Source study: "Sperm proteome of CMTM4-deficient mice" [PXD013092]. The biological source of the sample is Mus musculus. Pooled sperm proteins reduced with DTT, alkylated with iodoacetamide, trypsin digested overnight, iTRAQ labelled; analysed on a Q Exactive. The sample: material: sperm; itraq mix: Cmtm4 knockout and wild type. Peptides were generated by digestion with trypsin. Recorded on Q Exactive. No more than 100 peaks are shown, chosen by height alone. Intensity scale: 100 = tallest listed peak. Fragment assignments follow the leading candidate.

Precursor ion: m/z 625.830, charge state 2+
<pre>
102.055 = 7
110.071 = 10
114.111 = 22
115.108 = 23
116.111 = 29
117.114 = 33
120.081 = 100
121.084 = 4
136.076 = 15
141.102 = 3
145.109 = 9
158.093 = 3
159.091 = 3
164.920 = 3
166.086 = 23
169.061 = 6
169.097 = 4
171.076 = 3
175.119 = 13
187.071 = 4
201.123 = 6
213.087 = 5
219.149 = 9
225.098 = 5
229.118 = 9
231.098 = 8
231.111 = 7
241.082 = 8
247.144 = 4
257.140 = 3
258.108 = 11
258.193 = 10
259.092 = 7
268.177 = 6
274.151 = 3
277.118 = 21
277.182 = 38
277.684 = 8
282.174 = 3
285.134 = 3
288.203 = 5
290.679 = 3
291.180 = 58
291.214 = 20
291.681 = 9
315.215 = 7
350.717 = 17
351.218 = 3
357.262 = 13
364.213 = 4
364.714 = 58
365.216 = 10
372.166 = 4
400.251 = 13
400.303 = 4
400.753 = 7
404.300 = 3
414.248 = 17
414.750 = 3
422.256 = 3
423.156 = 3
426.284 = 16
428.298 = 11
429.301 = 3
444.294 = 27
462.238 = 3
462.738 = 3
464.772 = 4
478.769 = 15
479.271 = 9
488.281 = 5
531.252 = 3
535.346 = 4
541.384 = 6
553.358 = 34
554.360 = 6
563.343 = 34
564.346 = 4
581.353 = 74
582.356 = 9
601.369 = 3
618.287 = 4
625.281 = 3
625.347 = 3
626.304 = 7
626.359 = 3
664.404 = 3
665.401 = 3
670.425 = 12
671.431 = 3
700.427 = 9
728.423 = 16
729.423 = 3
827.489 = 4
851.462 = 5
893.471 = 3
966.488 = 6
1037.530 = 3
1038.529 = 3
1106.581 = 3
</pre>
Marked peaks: imm. F at 120.081, b4 at 581.353, b5^2+ at 364.714, b4^2+ at 291.180, a4 at 553.358, b4-H2O at 563.343, reporter ion at 117.114, reporter ion at 116.111, b3 at 444.294, reporter ion at 115.108, y1 at 166.086, reporter ion at 114.111, y2-H2O at 277.118, b6^2+ at 414.248, b3-H2O at 426.284, b5 at 728.423, b7^2+ at 478.769, b2 at 357.262, b5^2+ M+1 at 365.216, b1 at 258.193, imm. H at 110.071, b4 M+1 at 582.356, b4^2+ M+1 at 291.681, a5 at 700.427, int FV-CO at 219.149, b7^2+ M+1 at 479.271, int VE at 229.118, cleaved tag at 145.109, int EE-H2O at 241.082, int EE-CO at 231.098, int EE at 259.092, imm. E at 102.055, int VE-CO at 201.123, a4 M+1 at 554.360, int SH at 225.098, int FV at 247.144, imm. F M+1 at 121.084, int SHF at 372.166, b4-H2O M+1 at 564.346, b6 at 827.489, b6^2+ M+1 at 414.750, b5 M+1 at 729.423, int HF-CO at 257.140, int HF at 285.134, b4-H2O^2+ at 282.174
Putative IDs:
1) [+144.1021]-LVSHFVEEF - near certain, 99%
Elemental formula: C57[13C]3H87N12[15N]O16
Monoisotopic mass: 1249.6465 Da
Backbone bonds with an ion: 8 of 8
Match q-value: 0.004
Observed mass: 1249.645 Da
Specificity: one end was not made by the enzyme
Residues the ladder does not order: none